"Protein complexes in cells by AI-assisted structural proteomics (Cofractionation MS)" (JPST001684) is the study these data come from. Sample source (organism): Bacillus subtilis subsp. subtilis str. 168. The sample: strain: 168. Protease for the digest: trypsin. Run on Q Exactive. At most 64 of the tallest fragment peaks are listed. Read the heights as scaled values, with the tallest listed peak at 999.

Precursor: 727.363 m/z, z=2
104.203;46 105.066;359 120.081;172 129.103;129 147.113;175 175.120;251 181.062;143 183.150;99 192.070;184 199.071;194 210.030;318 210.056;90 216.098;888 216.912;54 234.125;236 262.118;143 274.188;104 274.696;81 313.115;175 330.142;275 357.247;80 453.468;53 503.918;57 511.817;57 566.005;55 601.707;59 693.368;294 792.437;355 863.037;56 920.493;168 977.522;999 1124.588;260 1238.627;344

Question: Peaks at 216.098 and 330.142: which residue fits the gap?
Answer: With a residue mass of 114.043, asparagine (N) matches the gap of 114.044.

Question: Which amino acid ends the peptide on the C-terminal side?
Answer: Arginine, i.e. R.

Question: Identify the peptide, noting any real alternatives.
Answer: SQNFGQVSNAFVR (prob. 99%)

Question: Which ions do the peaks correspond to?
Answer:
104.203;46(?) 105.066;359(?) 120.081;172(imm(F)) 129.103;129(?) 147.113;175(?) 175.120;251(y1) 181.062;143(?) 183.150;99(?) 192.070;184(?) 199.071;194(b2-NH3) 210.030;318(?) 210.056;90(?) 216.098;888(b2) 216.912;54(?) 234.125;236(int. NF-CO) 262.118;143(int. NF) 274.188;104(y2) 274.696;81(?) 313.115;175(b3-NH3) 330.142;275(b3) 357.247;80(?) 453.468;53(?) 503.918;57(?) 511.817;57(?) 566.005;55(?) 601.707;59(?) 693.368;294(y6) 792.437;355(y7) 863.037;56(?) 920.493;168(y8) 977.522;999(y9) 1124.588;260(y10) 1238.627;344(y11)

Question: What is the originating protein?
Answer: General stress protein 16U (yceD, P80875), residues 119 to 131 (shared; other genes: 1).

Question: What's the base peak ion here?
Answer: Identity of m/z 977.522: y9 - the last 9 residues (GQVSNAFVR), charge 1+.